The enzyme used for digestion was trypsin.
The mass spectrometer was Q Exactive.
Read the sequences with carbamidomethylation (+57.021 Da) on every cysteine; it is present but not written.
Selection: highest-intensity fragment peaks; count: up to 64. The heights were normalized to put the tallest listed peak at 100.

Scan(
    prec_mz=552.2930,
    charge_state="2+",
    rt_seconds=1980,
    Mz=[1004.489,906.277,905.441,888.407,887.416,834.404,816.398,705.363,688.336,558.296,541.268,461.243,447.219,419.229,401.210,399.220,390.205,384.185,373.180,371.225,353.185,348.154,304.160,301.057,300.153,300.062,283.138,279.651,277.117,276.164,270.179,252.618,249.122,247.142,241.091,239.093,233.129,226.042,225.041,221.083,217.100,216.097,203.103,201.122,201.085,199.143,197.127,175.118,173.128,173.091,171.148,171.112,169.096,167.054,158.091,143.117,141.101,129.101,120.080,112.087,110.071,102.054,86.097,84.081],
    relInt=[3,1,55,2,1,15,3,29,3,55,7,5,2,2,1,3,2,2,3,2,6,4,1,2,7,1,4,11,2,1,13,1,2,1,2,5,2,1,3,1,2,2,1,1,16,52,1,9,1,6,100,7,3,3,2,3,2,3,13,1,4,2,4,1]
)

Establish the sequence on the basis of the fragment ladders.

Precursor m/z = 552.2930, charge = 2+, neutral mass = 1102.571 Da.

y ions: C-terminus first, starting mass water plus a proton (19.018):
y1 175.118: +156.100 = R
y2 276.164: +101.046 = T
y3 390.205: +114.041 = N
y4 461.243: +71.038 = A
y5 558.296: +97.053 = P
y6 705.363: +147.067 = F
y7 834.404: +129.041 = E
y8 905.441: +71.037 = A
Remainder from the last y ion to MH+: 198.14 = a mass that would fit V + V

Reading from the N-terminal end, the b series starts at a proton (1.007):
b2 199.143: +198.136 = a mass that would fit V + V
b3 270.179: +71.036 = A
b4 399.220: +129.041 = E

Sequence with mass gaps: [gap 198.136]AEFPANTR.

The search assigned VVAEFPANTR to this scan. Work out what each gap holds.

VV accounts for the 198.136 gap (calc. 198.137).
Calculated mass 1102.577 Da; observed 1102.571 Da.

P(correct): 0.99
Identified fragments: E immonium = 102.054, R-NH3 immonium = 112.087, F immonium = 120.080, int. PA-CO = 141.101, int. VA-CO = 143.117, y1-NH3 = 158.091, int. PA = 169.096, int. VA = 171.112, a2 = 171.148, int. AE-CO = 173.091, y1 = 175.118, b2 = 199.143, int. AE = 201.085, int. NT = 216.097, int. EF-CO = 249.122, b3 = 270.179, y2 = 276.164, int. EF = 277.117, y5^2 = 279.651, int. PAN = 283.138, int. VAE = 300.153, int. AEF = 348.154, y6^2 = 353.185, a4 = 371.225, y3-NH3 = 373.180, int. PANT = 384.185, y3 = 390.205, b4 = 399.220, int. VAEF = 447.219, y4 = 461.243, y5-NH3 = 541.268, y5 = 558.296, y6-NH3 = 688.336, y6 = 705.363, y7-H2O = 816.398, y7 = 834.404, y8-NH3 = 888.407, y8 = 905.441